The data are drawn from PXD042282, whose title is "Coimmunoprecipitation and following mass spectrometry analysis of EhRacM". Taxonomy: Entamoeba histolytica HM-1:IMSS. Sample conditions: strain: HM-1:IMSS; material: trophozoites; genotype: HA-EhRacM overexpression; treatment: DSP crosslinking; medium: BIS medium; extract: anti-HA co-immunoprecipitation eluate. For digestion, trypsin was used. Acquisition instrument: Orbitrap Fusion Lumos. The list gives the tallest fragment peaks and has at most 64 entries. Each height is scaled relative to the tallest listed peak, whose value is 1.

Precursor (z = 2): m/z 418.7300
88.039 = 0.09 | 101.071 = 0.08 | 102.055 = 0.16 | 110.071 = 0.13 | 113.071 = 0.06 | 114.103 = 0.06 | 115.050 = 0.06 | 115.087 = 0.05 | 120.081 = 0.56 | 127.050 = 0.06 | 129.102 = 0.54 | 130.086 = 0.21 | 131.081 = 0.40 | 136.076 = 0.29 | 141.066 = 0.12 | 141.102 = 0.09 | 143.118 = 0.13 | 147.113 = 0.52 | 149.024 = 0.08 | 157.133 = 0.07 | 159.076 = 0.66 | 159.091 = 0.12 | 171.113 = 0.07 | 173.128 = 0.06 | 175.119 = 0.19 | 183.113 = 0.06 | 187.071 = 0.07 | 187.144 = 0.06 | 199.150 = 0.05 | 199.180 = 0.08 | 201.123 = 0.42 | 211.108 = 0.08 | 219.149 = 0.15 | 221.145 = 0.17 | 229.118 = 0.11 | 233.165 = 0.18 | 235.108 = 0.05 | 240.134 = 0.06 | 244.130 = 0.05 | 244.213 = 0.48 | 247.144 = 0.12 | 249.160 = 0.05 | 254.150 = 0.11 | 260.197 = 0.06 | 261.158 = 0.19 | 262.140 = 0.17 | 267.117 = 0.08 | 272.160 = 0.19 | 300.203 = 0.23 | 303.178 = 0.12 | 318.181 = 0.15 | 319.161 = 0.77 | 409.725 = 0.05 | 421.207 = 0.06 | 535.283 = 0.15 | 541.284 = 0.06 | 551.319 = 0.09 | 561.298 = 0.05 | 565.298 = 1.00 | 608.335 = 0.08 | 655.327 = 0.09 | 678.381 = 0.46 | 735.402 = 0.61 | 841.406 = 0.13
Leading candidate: TGLFVGDK
ID confidence: 0.99
Intensity explained: 62%; Backbone bonds with an ion: 6 of 7; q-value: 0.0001; Protein: Ankyrin repeat protein, putative (EHI_155190, C4LW73); Position in protein: 467-474; Taxon: Entamoeba histolytica; Order not shown by the fragments: F4-V5
Peaks accounted for:
88.039 = 0.09 immonium D | 101.071 = 0.08 unassigned | 102.055 = 0.16 unassigned | 110.071 = 0.13 unassigned | 113.071 = 0.06 unassigned | 114.103 = 0.06 unassigned | 115.050 = 0.06 unassigned | 115.087 = 0.05 unassigned | 120.081 = 0.56 immonium F | 127.050 = 0.06 unassigned | 129.102 = 0.54 y1-H2O | 130.086 = 0.21 y1-NH3 | 131.081 = 0.40 a2 | 136.076 = 0.29 unassigned | 141.066 = 0.12 b2-H2O | 141.102 = 0.09 unassigned | 143.118 = 0.13 int GL-CO | 147.113 = 0.52 y1 | 149.024 = 0.08 unassigned | 157.133 = 0.07 unassigned | 159.076 = 0.66 b2 | 159.091 = 0.12 unassigned | 171.113 = 0.07 int GL | 173.128 = 0.06 unassigned | 175.119 = 0.19 unassigned | 183.113 = 0.06 unassigned | 187.071 = 0.07 unassigned | 187.144 = 0.06 unassigned | 199.150 = 0.05 unassigned | 199.180 = 0.08 unassigned | 201.123 = 0.42 unassigned | 211.108 = 0.08 unassigned | 219.149 = 0.15 int FV-CO | 221.145 = 0.17 unassigned | 229.118 = 0.11 unassigned | 233.165 = 0.18 int LF-CO | 235.108 = 0.05 unassigned | 240.134 = 0.06 unassigned | 244.130 = 0.05 y2-H2O | 244.213 = 0.48 unassigned | 247.144 = 0.12 int FV | 249.160 = 0.05 unassigned | 254.150 = 0.11 b3-H2O | 260.197 = 0.06 unassigned | 261.158 = 0.19 int LF | 262.140 = 0.17 y2 | 267.117 = 0.08 unassigned | 272.160 = 0.19 b3 | 300.203 = 0.23 unassigned | 303.178 = 0.12 unassigned | 318.181 = 0.15 int GLF | 319.161 = 0.77 y3 | 409.725 = 0.05 parent-H2O++ | 421.207 = 0.06 unassigned | 535.283 = 0.15 unassigned | 541.284 = 0.06 unassigned | 551.319 = 0.09 unassigned | 561.298 = 0.05 unassigned | 565.298 = 1.00 y5 | 608.335 = 0.08 unassigned | 655.327 = 0.09 unassigned | 678.381 = 0.46 y6 | 735.402 = 0.61 y7 | 841.406 = 0.13 unassigned